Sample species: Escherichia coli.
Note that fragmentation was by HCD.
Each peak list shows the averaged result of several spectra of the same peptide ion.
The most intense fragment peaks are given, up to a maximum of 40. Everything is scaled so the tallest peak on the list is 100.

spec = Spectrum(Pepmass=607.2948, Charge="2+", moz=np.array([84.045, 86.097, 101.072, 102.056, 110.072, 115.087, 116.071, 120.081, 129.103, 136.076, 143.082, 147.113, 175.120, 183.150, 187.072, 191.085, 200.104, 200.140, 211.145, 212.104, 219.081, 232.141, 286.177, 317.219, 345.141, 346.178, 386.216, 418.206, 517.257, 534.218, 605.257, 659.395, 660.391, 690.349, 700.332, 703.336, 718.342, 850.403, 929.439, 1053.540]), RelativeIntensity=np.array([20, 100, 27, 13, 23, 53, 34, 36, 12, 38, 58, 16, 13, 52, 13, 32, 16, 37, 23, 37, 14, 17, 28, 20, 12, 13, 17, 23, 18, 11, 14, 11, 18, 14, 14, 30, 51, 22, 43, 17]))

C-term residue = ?
Arginine [R].

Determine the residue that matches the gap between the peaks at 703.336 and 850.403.
The observed gap, 147.067, agrees with the residue mass of phenylalanine (F), 147.068.

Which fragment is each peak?
- 175.120: y1+
- 386.216: y3+
- 517.257: y4+
- 703.336: y5+
- 850.403: y6+
- 346.178: b3-H2O+
- 86.097: L/I immonium
- 120.081: F immonium
- 136.076: Y immonium

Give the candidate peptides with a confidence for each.
YSLFWMPNR
Certainty: near certain, 99%
Other contenders: none close

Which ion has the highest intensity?
What appears at m/z 86.097 is L/I immonium, namely the immonium ion of leucine or isoleucine.